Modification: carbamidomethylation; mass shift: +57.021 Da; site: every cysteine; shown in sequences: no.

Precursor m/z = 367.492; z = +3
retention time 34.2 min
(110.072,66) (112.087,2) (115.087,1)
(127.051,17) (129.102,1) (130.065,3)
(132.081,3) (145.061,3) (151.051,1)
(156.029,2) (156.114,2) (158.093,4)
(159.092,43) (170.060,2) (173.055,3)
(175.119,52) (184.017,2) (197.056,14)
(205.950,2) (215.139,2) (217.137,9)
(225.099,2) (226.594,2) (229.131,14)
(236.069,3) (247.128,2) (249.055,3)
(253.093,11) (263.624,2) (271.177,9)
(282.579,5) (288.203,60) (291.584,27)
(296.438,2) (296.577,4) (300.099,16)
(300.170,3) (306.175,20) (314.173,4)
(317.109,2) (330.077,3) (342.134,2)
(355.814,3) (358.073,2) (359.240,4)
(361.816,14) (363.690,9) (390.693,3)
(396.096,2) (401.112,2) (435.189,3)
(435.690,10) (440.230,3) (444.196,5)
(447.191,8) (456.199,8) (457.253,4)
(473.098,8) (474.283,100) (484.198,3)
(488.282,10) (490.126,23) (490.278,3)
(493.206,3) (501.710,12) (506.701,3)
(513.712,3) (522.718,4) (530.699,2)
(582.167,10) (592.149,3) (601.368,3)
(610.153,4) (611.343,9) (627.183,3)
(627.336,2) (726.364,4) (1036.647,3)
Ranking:
* (ac)-GDCDHWLR: 99%
Mods: acetylation on the N-terminus
Formula: C46H65N15O15S
Explained intensity: 65%
Measured neutral mass: 1099.454 Da
Stretches of unproven order: G1-C3
Matched peaks: 110.072 (imm. H), 112.087 (imm. R-NH3), 158.093 (y1-NH3), 159.092 (imm. W), 175.119 (y1), 197.056 (b2-H2O), 225.099 (int. DH-CO), 229.131 (y3-NH3^2), 253.093 (int. DH), 271.177 (y2-NH3), 288.203 (y2), 300.170 (int. WL), 306.175 (y4^2), 361.816 (prec-NH3^3), 363.690 (y5^2), 435.189 (y6-NH3^2), 457.253 (y3-NH3), 474.283 (y3), 490.126 (b4), 611.343 (y4), 627.183 (b5), 726.364 (y5)

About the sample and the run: The sample derives from Homo sapiens. Peptides were generated by digestion with trypsin. Fragmentation mode: HCD.